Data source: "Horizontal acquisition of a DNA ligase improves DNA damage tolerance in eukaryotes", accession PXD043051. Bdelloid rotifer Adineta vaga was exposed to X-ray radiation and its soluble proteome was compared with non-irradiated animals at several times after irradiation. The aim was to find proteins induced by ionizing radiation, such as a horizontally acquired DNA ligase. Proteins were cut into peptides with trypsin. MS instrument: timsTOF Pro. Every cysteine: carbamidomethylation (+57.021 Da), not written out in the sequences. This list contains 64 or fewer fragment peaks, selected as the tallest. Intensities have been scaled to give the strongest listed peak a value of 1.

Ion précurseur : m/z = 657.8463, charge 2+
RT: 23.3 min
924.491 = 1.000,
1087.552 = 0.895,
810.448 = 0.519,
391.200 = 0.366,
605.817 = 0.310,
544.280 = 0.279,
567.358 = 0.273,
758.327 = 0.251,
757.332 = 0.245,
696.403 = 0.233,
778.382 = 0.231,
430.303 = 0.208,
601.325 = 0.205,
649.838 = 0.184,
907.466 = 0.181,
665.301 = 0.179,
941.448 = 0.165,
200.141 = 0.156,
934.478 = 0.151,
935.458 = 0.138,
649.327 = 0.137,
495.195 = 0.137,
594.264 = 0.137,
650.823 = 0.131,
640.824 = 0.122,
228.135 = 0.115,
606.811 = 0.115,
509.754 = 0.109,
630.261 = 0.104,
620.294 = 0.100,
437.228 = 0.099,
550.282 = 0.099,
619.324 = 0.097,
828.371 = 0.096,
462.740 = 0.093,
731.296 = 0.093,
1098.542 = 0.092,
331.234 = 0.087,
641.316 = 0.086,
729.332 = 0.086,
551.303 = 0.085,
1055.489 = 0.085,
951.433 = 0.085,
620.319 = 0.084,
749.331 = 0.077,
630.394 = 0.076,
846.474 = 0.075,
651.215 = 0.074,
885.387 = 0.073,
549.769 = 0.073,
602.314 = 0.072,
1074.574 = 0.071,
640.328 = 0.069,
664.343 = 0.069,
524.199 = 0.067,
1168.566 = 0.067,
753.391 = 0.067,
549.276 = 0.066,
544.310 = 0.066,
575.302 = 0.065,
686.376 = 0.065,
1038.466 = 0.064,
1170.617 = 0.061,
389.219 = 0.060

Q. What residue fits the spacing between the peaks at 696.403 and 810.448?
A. Peak-to-peak difference 114.045; matches asparagine (N), residue mass 114.043.

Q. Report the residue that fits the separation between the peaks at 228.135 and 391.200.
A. The separation is 163.065, consistent with tyrosine (Y) at residue mass 163.063.

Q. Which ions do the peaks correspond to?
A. 331.234 y3, 430.303 y4, 567.358 y5, 696.403 y6, 810.448 y7, 924.491 y8, 462.740 y8^2+, 1087.552 y9, 544.280 y9^2+, 228.135 b2, 391.200 b3, 885.387 b7, 1055.489 b9, 1168.566 b10, 907.466 y8-NH3, 731.296 b6-NH3, 1038.466 b9-NH3, 200.141 a2, 649.327 prec-NH3^2+, 495.195 internal NNEH

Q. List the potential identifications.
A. NLYNNEHVAIK
Estimated confidence: 0.99
Alternatives: nothing close

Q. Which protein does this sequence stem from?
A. Protein kinase domain-containing protein (XAT740_LOCUS45374, A0A815Z408, Adineta ricciae), residues 107 to 117; number of other genes with the same peptide: 17.